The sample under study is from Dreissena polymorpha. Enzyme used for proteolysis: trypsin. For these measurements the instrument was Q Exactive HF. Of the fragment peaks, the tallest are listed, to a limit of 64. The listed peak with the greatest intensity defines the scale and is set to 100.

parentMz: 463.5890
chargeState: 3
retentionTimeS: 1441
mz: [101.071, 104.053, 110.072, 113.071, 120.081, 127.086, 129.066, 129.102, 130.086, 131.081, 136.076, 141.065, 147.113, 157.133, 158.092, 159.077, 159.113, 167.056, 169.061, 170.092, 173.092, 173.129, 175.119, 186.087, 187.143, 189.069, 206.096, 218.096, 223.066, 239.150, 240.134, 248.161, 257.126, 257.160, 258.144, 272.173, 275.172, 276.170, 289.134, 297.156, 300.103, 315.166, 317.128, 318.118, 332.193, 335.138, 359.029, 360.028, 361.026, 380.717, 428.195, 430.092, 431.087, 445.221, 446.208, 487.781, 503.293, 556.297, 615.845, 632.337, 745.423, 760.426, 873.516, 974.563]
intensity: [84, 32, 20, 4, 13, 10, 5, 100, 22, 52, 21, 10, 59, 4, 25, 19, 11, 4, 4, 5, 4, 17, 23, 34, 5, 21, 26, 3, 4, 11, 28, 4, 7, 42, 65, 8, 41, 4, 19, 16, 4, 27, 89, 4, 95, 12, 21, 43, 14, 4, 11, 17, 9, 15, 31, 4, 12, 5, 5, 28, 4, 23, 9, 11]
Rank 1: SANAATLKEVQTR (confident)
Modifications: none | Molecular formula: C57H101N19O21 | Calculated mass: 1387.7419 Da | Precursor error: +2.3 ppm | Intensity explained: 23% | Bonds covered: 8 of 12 | Species: Dreissena polymorpha
Annotated peaks: immonium Q = 101.071; a2 = 131.081; b2-H2O = 141.065; y1-NH3 = 158.092; b2 = 159.077; y1 = 175.119; y2 = 276.170; y6^2 = 380.717; y8^2 = 487.781; y4 = 503.293; y11^2 = 615.845; y5 = 632.337; y6 = 760.426; y7 = 873.516; y8 = 974.563